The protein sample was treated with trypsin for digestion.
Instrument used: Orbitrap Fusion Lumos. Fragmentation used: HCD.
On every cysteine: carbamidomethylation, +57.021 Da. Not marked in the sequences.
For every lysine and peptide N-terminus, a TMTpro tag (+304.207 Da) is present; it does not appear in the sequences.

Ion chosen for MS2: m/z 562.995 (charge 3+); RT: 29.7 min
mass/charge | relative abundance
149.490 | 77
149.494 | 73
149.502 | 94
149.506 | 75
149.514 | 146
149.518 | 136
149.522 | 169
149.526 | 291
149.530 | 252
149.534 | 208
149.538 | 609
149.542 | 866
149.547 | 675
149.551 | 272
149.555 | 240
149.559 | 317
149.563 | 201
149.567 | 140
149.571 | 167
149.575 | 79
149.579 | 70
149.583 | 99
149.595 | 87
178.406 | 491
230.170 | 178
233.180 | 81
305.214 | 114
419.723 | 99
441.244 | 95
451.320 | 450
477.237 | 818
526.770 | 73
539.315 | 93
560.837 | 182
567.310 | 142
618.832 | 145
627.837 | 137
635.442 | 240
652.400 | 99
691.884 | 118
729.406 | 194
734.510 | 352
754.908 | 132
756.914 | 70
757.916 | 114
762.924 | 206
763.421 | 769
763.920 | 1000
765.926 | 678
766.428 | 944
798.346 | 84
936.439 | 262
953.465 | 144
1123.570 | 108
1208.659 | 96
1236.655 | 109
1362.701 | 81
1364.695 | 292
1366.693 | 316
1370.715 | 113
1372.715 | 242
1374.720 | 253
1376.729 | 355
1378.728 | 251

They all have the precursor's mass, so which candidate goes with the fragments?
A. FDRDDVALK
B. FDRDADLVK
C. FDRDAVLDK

Candidate A.

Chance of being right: 99%
Fragment matches: 451.320 y1+, 635.442 y3+, 734.510 y4+, 560.837 y7++, 567.310 b2+, 419.723 b4++, 953.465 b5+, 477.237 b5++, 526.770 b6++, 1123.570 b7+, 1236.655 b8+, 618.832 b8++, 936.439 b5-NH3+, 539.315 a2+, 1208.659 a8+, 305.214 cleaved tag